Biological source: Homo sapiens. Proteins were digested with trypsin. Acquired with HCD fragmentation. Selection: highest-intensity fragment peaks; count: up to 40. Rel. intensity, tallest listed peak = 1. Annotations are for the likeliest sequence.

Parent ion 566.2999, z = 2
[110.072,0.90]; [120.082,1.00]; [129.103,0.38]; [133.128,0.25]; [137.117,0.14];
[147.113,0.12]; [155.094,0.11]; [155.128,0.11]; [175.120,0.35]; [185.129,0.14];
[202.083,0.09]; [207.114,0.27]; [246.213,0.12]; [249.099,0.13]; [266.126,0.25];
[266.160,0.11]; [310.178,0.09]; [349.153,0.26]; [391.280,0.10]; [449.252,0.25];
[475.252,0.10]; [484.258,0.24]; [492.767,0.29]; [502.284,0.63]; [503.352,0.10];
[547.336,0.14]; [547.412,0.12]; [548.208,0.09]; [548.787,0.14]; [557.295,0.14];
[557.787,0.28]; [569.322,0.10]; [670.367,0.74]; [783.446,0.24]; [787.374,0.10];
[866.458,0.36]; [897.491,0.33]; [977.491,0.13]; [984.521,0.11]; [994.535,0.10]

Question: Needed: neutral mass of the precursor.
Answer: Take the m/z, subtract 1.00728, multiply what remains by 2, and you get 1130.585 Da.

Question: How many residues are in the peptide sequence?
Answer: Number of residues: 9.

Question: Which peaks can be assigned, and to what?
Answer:
y1 175.120
y4 569.322
y5 670.367
y6 783.446
y7 897.491
y7²⁺ 449.252
y8 984.521
y8²⁺ 492.767
b3 349.153
y8-NH3²⁺ 484.258
a2 207.114
precursor-H2O²⁺ 557.295
precursor-NH3²⁺ 557.787
internal-SN 202.083
internal-HK 266.160
immonium H 110.072
immonium F 120.082

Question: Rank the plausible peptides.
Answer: FSNLTEHKR (high, 90%)

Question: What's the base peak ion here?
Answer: Ion: immonium F. m/z: 120.082. Corresponds to the immonium ion of phenylalanine.

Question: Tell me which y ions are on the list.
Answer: y1, y4, y5, y6, y7 and y8.

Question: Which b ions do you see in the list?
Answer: b3.